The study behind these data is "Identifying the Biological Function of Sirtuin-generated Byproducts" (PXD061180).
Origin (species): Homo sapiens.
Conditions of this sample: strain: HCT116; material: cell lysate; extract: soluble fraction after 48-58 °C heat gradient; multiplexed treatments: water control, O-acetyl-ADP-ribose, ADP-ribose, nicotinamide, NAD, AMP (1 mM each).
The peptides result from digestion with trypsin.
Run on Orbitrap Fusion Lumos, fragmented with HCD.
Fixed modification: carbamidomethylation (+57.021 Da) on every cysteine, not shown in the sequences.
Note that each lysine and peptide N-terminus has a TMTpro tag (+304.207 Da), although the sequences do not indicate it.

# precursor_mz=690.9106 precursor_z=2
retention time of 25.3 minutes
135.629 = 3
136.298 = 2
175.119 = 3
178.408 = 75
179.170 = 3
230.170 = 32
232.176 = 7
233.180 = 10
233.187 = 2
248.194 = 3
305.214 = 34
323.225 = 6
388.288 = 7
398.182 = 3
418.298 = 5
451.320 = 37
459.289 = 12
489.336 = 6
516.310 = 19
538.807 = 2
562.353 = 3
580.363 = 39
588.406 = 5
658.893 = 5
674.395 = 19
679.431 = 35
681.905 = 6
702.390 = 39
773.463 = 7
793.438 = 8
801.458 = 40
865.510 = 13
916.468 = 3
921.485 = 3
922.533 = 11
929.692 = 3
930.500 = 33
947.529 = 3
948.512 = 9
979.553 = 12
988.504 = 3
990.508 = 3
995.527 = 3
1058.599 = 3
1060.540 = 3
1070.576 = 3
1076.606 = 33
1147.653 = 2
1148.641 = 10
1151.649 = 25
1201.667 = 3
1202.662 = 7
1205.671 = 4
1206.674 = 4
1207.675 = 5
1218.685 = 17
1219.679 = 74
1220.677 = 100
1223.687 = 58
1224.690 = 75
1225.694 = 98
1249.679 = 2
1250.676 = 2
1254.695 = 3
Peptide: PGGWVEK
Reliability: confident
Mods: only the fixed ones; Chemical formula: C52[13C]14H103N11[15N]4O16; Calculated monoisotopic mass: 1379.8058 Da; Error: +0.6 ppm; Order not shown by the fragments: none
Explained peaks: 305.214: whole tag, 451.320: y1, 459.289: b2, 516.310: b3, 562.353: y2-H2O, 580.363: y2, 674.395: a4, 679.431: y3, 681.905: precursor-H2O++, 702.390: b4, 773.463: a5, 801.458: b5, 865.510: y4, 922.533: y5, 930.500: b6, 979.553: y6